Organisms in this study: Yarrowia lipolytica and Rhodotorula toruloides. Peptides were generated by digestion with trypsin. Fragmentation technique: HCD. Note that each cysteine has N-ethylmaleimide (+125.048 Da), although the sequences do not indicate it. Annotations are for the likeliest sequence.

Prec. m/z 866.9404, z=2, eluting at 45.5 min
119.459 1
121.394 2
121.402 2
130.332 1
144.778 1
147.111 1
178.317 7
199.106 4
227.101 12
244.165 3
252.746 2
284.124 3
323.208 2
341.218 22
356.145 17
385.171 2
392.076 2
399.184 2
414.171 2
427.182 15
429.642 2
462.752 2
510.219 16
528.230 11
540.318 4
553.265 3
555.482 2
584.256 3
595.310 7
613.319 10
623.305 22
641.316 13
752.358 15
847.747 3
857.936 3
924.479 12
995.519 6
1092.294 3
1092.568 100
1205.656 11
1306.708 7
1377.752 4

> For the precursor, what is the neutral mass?
The calculation (m/z − 1.00728) × 2 returns 1731.866 Da.

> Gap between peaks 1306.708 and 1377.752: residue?
The gap amounts to 71.044; the matching residue is alanine (A) at residue mass 71.037.

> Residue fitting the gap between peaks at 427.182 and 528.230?
Gap: 101.048 | Match: threonine (T) | Residue mass: 101.048

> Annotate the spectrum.
y1 147.111, y2 244.165, y3 341.218, y5 540.318, y9 924.479, y10 995.519, y11 1092.568, y12 1205.656, y13 1306.708, y14 1377.752, b2 227.101, b3 356.145, b4 427.182, b5 528.230, b6 641.316, y3-H2O 323.208, b5-H2O 510.219, b6-H2O 623.305, a2 199.106, a4 399.184, a6 613.319, prec-H2O++ 857.936, internal-PTAD 385.171, internal-PAPTAD 553.265

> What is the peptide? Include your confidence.
- PEEATLPAPTADAQPPK | 99%

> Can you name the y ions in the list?
y1, y2, y3, y5, y9, y10, y11, y12, y13 and y14.

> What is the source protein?
FGENESH: predicted gene_9.27 protein (FGENESH: predicted gene_9.27, A0A0K3CK73, Rhodotorula toruloides), residues 237 to 253.

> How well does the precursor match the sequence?
With a calculated m/z of 866.9412, the error comes to -1.0 ppm.